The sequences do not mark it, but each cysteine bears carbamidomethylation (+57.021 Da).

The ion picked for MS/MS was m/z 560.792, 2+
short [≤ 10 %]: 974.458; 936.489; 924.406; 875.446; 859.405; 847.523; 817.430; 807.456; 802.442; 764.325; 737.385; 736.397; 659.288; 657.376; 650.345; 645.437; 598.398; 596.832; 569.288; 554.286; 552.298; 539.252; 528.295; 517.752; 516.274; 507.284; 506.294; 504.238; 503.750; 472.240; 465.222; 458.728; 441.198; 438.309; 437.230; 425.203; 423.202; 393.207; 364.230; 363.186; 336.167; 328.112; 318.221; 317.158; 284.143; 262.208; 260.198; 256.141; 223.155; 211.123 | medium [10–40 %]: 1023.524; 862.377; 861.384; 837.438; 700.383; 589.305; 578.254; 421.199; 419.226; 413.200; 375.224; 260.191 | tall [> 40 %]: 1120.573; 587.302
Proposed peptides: {"PWHLPDDLK": "almost certain"}
Modified residues: none
Formula: C53H77N13O14
Peptide ends: one end was not made by the enzyme
Order not fixed by the main ion series: P5-D6
Explained peaks:
256.141	a2
260.198	y2
284.143	b2
328.112	internal PDD
375.224	y3
393.207	a3
419.226	y7++
421.199	b3
437.230	internal WHL
441.198	internal LPDD
472.240	y4-H2O
503.750	y8-NH3++
516.274	b4-H2O
569.288	y5-H2O
587.302	y5
700.383	y6
837.438	y7
861.384	b7
974.458	b8
1023.524	y8
1120.573	precursor

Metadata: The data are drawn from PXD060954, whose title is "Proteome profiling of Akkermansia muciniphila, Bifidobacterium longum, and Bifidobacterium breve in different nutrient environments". This one is from Akkermansia muciniphila ATCC BAA-835. Digest: trypsin. Acquired on timsTOF Pro.